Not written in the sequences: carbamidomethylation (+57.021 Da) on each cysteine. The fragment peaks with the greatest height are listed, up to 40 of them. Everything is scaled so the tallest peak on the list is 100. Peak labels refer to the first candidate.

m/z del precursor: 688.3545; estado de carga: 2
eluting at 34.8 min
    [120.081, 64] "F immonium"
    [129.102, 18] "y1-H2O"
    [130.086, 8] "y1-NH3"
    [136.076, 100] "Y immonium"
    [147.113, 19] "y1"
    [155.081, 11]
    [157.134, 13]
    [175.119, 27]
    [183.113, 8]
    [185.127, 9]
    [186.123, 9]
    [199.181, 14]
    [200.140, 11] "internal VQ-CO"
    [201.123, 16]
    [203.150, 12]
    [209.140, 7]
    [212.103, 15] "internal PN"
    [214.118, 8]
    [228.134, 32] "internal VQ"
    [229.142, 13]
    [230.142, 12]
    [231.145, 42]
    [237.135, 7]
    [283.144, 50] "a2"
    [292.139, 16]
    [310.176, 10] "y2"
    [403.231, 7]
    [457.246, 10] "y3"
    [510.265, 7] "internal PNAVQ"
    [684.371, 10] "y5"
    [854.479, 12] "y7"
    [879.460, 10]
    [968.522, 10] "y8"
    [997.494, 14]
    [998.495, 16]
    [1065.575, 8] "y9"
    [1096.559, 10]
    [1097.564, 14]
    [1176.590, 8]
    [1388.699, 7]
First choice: FYPNAVQVFYK
P(correct): 99%
Modified residues: none
Elemental formula: C69H94N14O16
Explained intensity: 55%
Bond coverage: 7 of 10
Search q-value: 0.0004
Order not shown by the fragments: F1-Y2, A5-V6, Q7-V8

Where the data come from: Digested with trypsin. The fragmentation method was HCD, and the measurements were made on Q Exactive HF.